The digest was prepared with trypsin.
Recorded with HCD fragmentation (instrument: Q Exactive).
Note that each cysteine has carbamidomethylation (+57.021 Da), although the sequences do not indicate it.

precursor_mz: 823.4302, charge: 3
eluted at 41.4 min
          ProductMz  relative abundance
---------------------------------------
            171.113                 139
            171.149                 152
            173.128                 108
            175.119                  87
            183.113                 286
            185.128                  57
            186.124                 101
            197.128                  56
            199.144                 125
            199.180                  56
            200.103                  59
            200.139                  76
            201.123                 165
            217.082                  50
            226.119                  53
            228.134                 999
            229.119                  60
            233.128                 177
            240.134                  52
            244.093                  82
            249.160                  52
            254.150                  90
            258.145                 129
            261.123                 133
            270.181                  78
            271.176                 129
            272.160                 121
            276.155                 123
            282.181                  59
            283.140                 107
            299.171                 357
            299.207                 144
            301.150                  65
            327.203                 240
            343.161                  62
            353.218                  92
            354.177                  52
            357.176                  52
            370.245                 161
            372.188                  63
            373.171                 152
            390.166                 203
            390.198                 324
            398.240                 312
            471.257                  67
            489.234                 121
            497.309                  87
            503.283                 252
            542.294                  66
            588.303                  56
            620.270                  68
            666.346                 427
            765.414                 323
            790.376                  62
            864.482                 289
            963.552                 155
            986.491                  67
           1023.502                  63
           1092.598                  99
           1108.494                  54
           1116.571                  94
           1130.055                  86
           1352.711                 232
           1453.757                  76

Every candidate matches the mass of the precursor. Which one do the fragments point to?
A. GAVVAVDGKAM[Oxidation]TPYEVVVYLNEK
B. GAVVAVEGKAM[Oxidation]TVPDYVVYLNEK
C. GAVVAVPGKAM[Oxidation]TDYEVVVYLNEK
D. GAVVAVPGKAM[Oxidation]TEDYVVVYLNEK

The answer is A, GAVVAVDGKAM[Oxidation]TPYEVVVYLNEK. Per candidate, the matched b and y ions number 16 for A, 11 for B, 13 for C and 12 for D.

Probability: 0.99
Matched peaks: 228.13: b3, 666.35: y5, 390.20: y3, 765.41: y6, 398.24: b5, 864.48: y7, 503.28: y4, 327.20: b4, 1352.71: y11, 390.17: internal PYE, 233.13: internal PY-CO, 201.12: internal EV-CO, 370.25: a5, 963.55: y8, 171.15: internal VV-CO, 373.17: y3-NH3, 299.21: a4, 171.11: internal AV, 261.12: internal PY, 258.15: y2-H2O, 199.14: internal VV, 276.16: y2, 489.23: internal PYEV, 186.12: internal GK, 1092.60: y9, 1116.57: b12, 497.31: b6, 244.09: internal NE, 270.18: internal AVV, 1453.76: y12, 200.14: a3, 986.49: y17²⁺, 301.15: internal DGK, 372.19: y3-H2O, 343.16: internal AVDG, 229.12: internal EV, 588.30: internal PYEVV, 357.18: internal LNE